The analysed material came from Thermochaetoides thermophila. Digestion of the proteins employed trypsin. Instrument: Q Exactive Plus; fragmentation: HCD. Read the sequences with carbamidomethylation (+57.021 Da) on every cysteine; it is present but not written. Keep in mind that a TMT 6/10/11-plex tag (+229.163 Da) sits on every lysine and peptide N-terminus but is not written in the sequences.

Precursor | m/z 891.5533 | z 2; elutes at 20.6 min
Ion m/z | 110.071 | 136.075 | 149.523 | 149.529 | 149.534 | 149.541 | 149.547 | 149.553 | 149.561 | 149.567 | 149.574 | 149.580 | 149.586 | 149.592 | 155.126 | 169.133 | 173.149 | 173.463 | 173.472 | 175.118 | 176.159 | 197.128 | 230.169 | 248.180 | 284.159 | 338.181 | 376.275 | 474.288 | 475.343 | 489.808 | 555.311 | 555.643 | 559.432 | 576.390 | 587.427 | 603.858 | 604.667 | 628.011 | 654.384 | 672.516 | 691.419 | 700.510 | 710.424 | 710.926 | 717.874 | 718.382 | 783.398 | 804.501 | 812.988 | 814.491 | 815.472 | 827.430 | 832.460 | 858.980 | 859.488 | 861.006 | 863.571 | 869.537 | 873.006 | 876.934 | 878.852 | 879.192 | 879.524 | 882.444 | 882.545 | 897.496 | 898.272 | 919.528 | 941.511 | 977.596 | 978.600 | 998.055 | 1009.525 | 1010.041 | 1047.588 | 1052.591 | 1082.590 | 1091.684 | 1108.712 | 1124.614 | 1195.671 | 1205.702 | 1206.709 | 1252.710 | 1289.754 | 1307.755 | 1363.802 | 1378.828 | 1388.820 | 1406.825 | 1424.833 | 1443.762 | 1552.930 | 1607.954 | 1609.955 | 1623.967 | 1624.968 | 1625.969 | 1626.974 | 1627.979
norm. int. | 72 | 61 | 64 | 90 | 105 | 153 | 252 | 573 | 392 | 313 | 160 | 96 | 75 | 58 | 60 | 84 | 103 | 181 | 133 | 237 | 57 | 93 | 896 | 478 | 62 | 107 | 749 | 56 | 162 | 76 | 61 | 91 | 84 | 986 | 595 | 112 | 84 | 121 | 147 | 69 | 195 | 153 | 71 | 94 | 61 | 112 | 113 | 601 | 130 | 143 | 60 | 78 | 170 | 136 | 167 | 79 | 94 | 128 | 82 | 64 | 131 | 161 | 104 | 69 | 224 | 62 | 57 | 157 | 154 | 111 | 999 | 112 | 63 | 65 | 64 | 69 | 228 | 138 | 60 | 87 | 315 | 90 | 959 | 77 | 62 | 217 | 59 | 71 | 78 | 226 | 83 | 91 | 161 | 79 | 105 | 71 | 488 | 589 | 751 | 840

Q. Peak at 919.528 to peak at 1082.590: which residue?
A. The separation is 163.062, consistent with tyrosine (Y) at residue mass 163.063.

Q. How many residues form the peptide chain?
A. Number of residues: 9.

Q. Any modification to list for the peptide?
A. No modification to report.

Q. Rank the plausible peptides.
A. KLYDIDTVK
Match confidence: very high, 99%

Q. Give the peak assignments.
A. 376.275 y(1)+ | 475.343 y(2)+ | 576.390 y(3)+ | 691.419 y(4)+ | 804.501 y(5)+ | 919.528 y(6)+ | 1082.590 y(7)+ | 1195.671 y(8)+ | 587.427 b(1)+ | 700.510 b(2)+ | 863.571 b(3)+ | 978.600 b(4)+ | 489.808 b(4)++ | 1091.684 b(5)+ | 1206.709 b(6)+ | 603.858 b(6)++ | 1307.755 b(7)+ | 654.384 b(7)++ | 1406.825 b(8)+ | 1289.754 b(7)-H2O+ | 1388.820 b(8)-H2O+ | 559.432 a(1)+ | 672.516 a(2)+ | 1378.828 a(8)+ | 882.545 precursor-H2O++ | 136.075 imm(Y) | 230.169 intact tag

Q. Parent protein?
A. 60S ribosomal protein L25-like protein (CTHT_0023650, G0S507, Chaetomium thermophilum), residues 114 to 122.

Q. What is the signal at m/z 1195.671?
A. Ion y(8)+ is the peak at m/z 1195.671: the last 8 residues (LYDIDTVK), charge 1+.

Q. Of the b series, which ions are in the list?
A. b1, b2, b3, b4, b5, b6, b7 and b8.

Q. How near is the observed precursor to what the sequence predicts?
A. Theoretical m/z = 891.5526, thus error = +0.7 ppm.